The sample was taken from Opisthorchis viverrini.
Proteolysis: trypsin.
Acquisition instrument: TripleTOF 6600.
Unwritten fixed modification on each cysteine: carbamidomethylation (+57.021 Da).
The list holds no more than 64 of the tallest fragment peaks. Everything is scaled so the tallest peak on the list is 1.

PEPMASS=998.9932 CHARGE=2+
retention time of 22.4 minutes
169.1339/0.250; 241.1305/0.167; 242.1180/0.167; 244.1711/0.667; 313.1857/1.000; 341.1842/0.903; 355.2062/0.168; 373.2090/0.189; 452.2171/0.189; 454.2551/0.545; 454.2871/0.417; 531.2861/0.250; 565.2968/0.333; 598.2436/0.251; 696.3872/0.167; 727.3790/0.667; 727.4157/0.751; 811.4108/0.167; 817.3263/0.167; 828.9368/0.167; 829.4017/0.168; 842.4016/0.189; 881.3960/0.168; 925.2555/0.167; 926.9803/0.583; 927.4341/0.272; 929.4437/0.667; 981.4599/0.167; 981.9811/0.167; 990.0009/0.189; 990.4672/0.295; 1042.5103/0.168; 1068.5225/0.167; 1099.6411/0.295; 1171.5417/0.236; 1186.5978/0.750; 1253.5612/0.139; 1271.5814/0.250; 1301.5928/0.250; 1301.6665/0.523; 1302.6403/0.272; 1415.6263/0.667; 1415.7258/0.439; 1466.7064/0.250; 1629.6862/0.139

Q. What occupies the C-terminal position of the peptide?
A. K = lysine.

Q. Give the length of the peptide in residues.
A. The peptide has 20 residues.

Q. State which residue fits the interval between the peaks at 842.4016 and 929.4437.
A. That is a gap of 87.0421, so it matches serine (S) (residue mass 87.0320).

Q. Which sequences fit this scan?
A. SGPVIQNDSGLSDPVSAEPK
Estimated confidence: confident, 99%

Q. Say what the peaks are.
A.
  244.17 y2
  373.21 y3
  531.29 y5
  727.42 y7
  842.40 y8
  929.44 y9
  1042.51 y10
  1186.60 y12
  1301.59 y13
  1415.63 y14
  828.94 y16++
  926.98 y18++
  242.12 b3
  341.18 b4
  454.26 b5
  696.39 b7
  811.41 b8
  1068.52 b11
  1466.71 b15
  355.21 y3-H2O
  565.30 b6-NH3
  881.40 b9-NH3
  1253.56 b13-NH3
  313.19 a4
  990.00 p-H2O++
  990.47 p-NH3++